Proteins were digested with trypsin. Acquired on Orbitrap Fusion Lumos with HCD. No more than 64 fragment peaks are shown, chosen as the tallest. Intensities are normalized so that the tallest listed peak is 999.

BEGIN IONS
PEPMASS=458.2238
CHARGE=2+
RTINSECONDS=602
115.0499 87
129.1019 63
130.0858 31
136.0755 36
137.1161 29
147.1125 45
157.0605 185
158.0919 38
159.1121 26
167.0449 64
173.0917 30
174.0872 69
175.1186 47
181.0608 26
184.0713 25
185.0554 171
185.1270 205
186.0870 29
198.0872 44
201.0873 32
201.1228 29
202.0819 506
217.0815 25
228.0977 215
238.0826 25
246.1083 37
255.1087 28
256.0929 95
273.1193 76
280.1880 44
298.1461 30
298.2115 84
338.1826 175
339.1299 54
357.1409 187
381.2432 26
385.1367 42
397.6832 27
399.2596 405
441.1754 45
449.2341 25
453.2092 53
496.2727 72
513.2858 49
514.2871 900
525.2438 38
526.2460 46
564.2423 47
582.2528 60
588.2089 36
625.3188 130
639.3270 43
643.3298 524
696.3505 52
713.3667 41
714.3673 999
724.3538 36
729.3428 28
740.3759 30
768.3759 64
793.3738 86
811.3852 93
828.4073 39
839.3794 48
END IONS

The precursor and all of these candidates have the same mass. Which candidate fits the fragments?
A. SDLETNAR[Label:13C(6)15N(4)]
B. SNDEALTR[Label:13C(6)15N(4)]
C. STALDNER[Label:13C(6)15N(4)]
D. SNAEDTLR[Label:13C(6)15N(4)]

Chosen: D (SNAEDTLR[Label:13C(6)15N(4)]).

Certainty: secure
Peak labels: 185.1270 is y1, 298.2115 is y2, 399.2596 is y3, 514.2871 is y4, 643.3298 is y5, 714.3673 is y6, 828.4073 is y7, 202.0819 is b2, 273.1193 is b3, 496.2727 is y4-H2O, 625.3188 is y5-H2O, 696.3505 is y6-H2O, 811.3852 is y7-NH3, 184.0713 is b2-H2O, 185.0554 is b2-NH3, 255.1087 is b3-H2O, 256.0929 is b3-NH3, 385.1367 is b4-NH3, 174.0872 is a2, 158.0919 is int. NA-CO, 173.0917 is int. AE-CO, 186.0870 is int. NA, 201.0873 is int. AE, 217.0815 is int. DT